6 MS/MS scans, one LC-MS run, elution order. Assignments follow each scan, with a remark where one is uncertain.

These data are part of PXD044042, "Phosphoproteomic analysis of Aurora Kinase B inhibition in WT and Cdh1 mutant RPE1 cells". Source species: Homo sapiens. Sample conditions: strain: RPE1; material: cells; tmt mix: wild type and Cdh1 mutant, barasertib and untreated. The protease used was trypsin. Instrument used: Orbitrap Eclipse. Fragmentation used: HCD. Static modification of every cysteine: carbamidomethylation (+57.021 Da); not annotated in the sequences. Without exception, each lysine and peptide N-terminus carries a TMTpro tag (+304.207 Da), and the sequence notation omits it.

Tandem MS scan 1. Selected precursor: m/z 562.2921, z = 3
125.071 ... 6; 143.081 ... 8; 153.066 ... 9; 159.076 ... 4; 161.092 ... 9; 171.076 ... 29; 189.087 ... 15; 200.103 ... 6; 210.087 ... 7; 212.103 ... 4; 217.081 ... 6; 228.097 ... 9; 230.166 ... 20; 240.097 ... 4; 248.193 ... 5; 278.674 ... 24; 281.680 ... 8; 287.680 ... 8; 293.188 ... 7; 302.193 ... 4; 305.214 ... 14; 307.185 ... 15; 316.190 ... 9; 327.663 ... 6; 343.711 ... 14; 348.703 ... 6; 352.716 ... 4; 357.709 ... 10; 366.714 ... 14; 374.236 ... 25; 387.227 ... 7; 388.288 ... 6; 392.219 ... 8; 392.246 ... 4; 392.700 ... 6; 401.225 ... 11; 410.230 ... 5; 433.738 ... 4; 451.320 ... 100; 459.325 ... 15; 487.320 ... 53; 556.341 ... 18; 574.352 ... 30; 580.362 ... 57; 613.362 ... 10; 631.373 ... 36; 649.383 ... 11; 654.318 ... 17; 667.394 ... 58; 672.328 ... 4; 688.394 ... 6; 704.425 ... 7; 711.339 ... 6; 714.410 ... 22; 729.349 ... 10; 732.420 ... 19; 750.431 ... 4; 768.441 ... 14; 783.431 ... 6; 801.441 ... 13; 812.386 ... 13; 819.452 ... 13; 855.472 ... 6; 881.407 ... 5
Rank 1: S(ph)ISGTSTSEK, high
Mods: phosphorylation on S1; Chemical formula: C55[13C]14H120N13[15N]4O28P; Monoisotopic mass: 1683.8577 Da; Cleavages seen: 7 of 9; Protein: Ras GTPase-activating protein nGAP (RASAL2, Q9UJF2); Measured neutral mass: 1683.854 Da
Peak identities: 451.320 [y1]; 580.362 [y2]; 667.394 [y3]; 768.441 [y4]; 855.472 [y5]; 672.328 [b3]; 729.349 [b4]; 281.680 [y2-H2O++]; 649.383 [y3-H2O]; 750.431 [y4-H2O]; 487.320 [b2-H3PO4]; 574.352 [b3-H3PO4]; 654.318 [b3-H2O]; 631.373 [b4-H3PO4]; 711.339 [b4-H2O]; 732.420 [b5-H3PO4]; 812.386 [b5-H2O]; 819.452 [b6-H3PO4]; 159.076 [internal-GT]; 161.092 [internal-TS-CO]; 171.076 [internal-TS-H2O]; 189.087 [internal-TS]; 217.081 [internal-SE]; 305.214 [intact tag]

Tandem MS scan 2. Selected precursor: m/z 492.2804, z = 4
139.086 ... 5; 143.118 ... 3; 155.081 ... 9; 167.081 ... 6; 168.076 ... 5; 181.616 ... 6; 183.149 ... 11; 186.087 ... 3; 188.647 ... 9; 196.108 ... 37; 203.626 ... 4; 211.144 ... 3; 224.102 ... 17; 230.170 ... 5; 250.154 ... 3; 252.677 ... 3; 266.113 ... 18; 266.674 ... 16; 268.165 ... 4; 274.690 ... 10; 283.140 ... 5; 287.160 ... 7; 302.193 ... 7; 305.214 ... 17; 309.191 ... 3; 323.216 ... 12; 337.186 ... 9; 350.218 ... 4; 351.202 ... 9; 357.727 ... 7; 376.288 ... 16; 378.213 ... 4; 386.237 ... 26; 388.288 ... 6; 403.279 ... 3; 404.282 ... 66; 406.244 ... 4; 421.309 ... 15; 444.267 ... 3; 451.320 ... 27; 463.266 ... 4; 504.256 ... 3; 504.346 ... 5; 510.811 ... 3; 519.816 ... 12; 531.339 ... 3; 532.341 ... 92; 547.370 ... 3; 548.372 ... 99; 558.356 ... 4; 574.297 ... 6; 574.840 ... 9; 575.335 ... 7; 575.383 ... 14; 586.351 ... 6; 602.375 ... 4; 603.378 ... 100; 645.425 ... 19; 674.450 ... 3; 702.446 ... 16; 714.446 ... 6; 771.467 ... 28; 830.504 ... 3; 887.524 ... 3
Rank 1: VQAVQGPLGS(ph)PPK, high
Mods: phosphorylation on S10; Chemical formula: C73[13C]14H147N18[15N]4O26P; Monoisotopic mass: 1965.0946 Da; Cleavages seen: 9 of 12; Protein: Plectin (PLEC, Q15149); Measured neutral mass: 1965.092 Da
Peak identities: 451.320 [y1]; 548.372 [y2]; 274.690 [y2++]; 645.425 [y3]; 323.216 [y3++]; 404.282 [b1]; 532.341 [b2]; 603.378 [b3]; 702.446 [b4]; 830.504 [b5]; 887.524 [b6]; 714.446 [y4-H3PO4]; 357.727 [y4-H3PO4++]; 771.467 [y5-H3PO4]; 386.237 [y5-H3PO4++]; 519.816 [y8-H3PO4++]; 586.351 [b3-NH3]; 376.288 [a1]; 504.346 [a2]; 575.383 [a3]; 674.450 [a4]; 155.081 [internal-GP]; 183.149 [internal-PL-CO]; 186.087 [internal-QG]; 211.144 [internal-PL]; 268.165 [internal-GPL]; 283.140 [internal-QGP]; 305.214 [intact tag]

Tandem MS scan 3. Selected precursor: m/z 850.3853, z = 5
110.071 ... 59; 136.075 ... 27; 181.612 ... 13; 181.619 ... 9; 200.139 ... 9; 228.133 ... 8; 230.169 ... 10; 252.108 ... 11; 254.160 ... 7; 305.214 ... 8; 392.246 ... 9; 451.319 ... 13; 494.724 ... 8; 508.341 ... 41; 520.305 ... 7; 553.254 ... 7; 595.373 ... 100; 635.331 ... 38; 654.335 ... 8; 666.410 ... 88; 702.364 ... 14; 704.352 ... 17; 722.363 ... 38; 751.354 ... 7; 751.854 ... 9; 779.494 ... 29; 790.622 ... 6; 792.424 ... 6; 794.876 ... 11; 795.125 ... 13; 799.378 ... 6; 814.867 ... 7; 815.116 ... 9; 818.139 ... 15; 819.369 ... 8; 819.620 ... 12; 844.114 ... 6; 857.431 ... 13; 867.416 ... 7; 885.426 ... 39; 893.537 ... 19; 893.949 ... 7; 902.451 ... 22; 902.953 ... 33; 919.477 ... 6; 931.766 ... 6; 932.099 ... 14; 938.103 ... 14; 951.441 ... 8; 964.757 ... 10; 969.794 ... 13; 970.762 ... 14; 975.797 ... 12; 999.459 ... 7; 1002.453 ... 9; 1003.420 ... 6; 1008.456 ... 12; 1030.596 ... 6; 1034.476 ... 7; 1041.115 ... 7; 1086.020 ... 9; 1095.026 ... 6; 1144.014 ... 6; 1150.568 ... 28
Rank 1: SQDSYPVS(ph)PRPFSS(ph)PSMS(ph)PSHGMNIHNLASGK, low; else SQDSYPVS(ph)PRPFSS(ph)PSMSPS(ph)HGMNIHNLASGK, very low; else SQDSYPVS(ph)PRPFSS(ph)PS(ph)MSPSHGMNIHNLASGK, very low; else SQDSYPVS(ph)PRPFS(ph)SPSMS(ph)PSHGMNIHNLASGK, very low
The doubt is over which residue is modified.
Measured neutral mass: 4246.890 Da
Peak identities (first sequence): 451.319 [y1]; 508.341 [y2]; 595.373 [y3]; 666.410 [y4]; 779.494 [y5]; 893.537 [y6]; 1030.596 [y7]; 392.246 [b1]; 520.305 [b2]; 635.331 [b3]; 722.363 [b4]; 885.426 [b5]; 751.354 [b10++]; 704.352 [b4-H2O]; 867.416 [b5-H2O]; 1150.568 [b8-H3PO4]; 702.364 [b10-H3PO4++]; 951.441 [b14-H3PO4++]; 857.431 [a5]; 200.139 [internal-NI-CO]; 228.133 [internal-NI]; 252.108 [internal-HN]; 254.160 [internal-PR]; 110.071 [immonium H]; 136.075 [immonium Y]; 305.214 [intact tag]; 751.854 [b10++ isotope]

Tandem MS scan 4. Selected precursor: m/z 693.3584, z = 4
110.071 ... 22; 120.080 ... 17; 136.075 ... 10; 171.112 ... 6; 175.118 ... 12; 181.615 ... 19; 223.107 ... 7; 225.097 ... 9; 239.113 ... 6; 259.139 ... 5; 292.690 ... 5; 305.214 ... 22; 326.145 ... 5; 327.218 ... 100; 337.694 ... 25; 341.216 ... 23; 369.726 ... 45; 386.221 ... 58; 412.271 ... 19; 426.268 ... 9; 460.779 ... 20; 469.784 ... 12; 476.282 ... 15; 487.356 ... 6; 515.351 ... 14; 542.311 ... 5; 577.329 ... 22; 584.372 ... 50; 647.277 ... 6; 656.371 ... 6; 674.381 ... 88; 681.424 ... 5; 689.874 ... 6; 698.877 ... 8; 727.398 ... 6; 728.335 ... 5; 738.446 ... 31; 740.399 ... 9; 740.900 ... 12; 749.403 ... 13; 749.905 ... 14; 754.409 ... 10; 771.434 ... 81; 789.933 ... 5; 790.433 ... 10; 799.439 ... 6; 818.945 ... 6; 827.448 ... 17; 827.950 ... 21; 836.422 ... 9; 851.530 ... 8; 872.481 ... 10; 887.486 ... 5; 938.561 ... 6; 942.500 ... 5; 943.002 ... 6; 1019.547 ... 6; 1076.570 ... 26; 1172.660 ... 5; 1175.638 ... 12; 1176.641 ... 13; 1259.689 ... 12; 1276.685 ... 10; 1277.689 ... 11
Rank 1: PIS(ph)PGLSYASHTVGFTPPTSLTR, high
Mods: phosphorylation on S3; Chemical formula: C116[13C]7H194N29[15N]2O39P; Monoisotopic mass: 2769.4063 Da; Cleavages seen: 12 of 22; Protein: Coiled-coil domain-containing protein 6 (CCDC6, Q16204); Measured neutral mass: 2769.404 Da
Peak identities: 175.118 [y1]; 476.282 [y4]; 577.329 [y5]; 674.381 [y6]; 337.694 [y6++]; 771.434 [y7]; 386.221 [y7++]; 872.481 [y8]; 1019.547 [y9]; 1076.570 [y10]; 1175.638 [y11]; 1276.685 [y12]; 515.351 [b2]; 836.422 [b5]; 259.139 [y2-NH3]; 656.371 [y6-H2O]; 754.409 [y7-NH3]; 584.372 [b3-H3PO4]; 681.424 [b4-H3PO4]; 738.446 [b5-H3PO4]; 851.530 [b6-H3PO4]; 938.561 [b7-H3PO4]; 1172.660 [b9-H3PO4]; 1259.689 [b10-H3PO4]; 698.877 [b11-H3PO4++]; 749.403 [b12-H3PO4++]; 827.448 [b14-H3PO4++]; 487.356 [a2]; 171.112 [internal-GL]; 225.097 [internal-SH]; 239.113 [internal-HT]; 326.145 [internal-SHT]; 110.071 [immonium H]; 120.080 [immonium F]; 136.075 [immonium Y]; 305.214 [intact tag]; 749.905 [b12-H3PO4++ isotope]; 827.950 [b14-H3PO4++ isotope]; 1176.641 [y11 isotope]; 1277.689 [y12 isotope]

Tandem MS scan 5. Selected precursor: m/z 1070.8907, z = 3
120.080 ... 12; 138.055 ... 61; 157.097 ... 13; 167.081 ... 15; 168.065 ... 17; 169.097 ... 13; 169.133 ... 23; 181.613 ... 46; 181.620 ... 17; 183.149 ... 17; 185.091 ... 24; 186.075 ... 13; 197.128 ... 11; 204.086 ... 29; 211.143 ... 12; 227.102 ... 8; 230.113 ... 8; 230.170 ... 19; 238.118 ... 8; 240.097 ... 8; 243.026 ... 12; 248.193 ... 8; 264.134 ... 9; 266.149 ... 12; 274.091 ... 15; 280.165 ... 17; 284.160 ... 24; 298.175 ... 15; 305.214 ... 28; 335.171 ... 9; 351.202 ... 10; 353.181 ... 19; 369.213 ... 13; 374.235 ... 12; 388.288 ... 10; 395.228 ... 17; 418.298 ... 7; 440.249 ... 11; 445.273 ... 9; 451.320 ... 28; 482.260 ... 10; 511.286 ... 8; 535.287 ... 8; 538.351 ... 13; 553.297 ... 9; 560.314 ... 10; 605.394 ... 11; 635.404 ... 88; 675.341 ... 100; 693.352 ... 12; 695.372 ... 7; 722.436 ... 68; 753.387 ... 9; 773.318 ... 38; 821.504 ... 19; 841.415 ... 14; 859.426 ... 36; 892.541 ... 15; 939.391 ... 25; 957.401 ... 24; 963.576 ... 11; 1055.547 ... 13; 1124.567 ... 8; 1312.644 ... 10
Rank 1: S(ph)WDPSPVSSTVPAPSPLSAAAVSPSK, fairly high
Mods: phosphorylation on S1; Chemical formula: C128[13C]14H227N30[15N]4O47P; Monoisotopic mass: 3209.6507 Da; Cleavages seen: 9 of 25; Protein: Reticulon-4 (RTN4, Q9NQC3); Measured neutral mass: 3209.650 Da
Peak identities: 451.320 [y1]; 538.351 [y2]; 635.404 [y3]; 722.436 [y4]; 821.504 [y5]; 892.541 [y6]; 963.576 [y7]; 773.318 [b3]; 957.401 [b5]; 560.314 [b2-H3PO4]; 675.341 [b3-H3PO4]; 859.426 [b5-H3PO4]; 939.391 [b5-H2O]; 1055.547 [b7-H3PO4]; 230.113 [internal-SAA]; 266.149 [internal-PAP]; 280.165 [internal-TVP-H2O]; 284.160 [internal-SPV]; 298.175 [internal-TVP]; 353.181 [internal-PAPS]; 369.213 [internal-TVPA]; 395.228 [internal-PSPL]; 440.249 [internal-PLSAA]; 482.260 [internal-PSPLS]; 511.286 [internal-PLSAAA]; 553.297 [internal-PSPLSA]; 305.214 [intact tag]

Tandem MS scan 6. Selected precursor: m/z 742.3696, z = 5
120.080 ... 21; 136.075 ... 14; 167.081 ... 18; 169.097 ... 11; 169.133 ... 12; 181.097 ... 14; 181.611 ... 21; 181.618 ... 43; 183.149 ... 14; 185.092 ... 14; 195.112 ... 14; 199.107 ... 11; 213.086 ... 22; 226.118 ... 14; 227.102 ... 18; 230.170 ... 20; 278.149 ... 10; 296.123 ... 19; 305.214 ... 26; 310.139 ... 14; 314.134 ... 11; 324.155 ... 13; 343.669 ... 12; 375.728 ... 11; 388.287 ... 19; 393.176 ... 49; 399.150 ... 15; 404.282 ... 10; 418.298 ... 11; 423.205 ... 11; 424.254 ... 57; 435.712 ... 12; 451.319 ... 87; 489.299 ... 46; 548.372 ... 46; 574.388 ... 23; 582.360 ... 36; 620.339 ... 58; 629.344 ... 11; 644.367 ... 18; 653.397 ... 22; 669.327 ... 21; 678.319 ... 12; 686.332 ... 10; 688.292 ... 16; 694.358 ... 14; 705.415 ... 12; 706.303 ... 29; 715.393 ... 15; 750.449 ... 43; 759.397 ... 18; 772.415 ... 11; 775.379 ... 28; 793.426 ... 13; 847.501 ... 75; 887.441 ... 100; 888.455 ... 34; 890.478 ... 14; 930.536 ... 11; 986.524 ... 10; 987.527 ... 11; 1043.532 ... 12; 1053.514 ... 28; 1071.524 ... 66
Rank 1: PSPEGDPSPPPPPMSALVPDTPPDT(ph)PPAMK, fairly high
Mods: phosphorylation on T25; Chemical formula: C150[13C]14H258N33[15N]4O53PS2; Monoisotopic mass: 3706.8161 Da; Cleavages seen: 11 of 29; Protein: MAP7 domain-containing protein 1 (MAP7D1, Q3KQU3); Measured neutral mass: 3706.812 Da
Peak identities: 451.319 [y1]; 582.360 [y2]; 653.397 [y3]; 750.449 [y4]; 375.728 [y4++]; 847.501 [y5]; 424.254 [y5++]; 669.327 [y9++]; 489.299 [b2]; 715.393 [b4]; 772.415 [b5]; 887.441 [b6]; 1071.524 [b8]; 930.536 [y6-H3PO4]; 620.339 [y9-H3PO4++]; 1053.514 [b8-H2O]; 1043.532 [a8]; 167.081 [internal-SP-H2O]; 169.097 [internal-PA]; 181.097 [internal-TP-H2O]; 185.092 [internal-SP]; 195.112 [internal-PP]; 199.107 [internal-TP]; 213.086 [internal-DP]; 227.102 [internal-PE]; 296.123 [internal-SPE-H2O]; 310.139 [internal-PPD]; 314.134 [internal-SPE]; 399.150 [internal-PEGD]; 423.205 [internal-PPPM]; 305.214 [intact tag]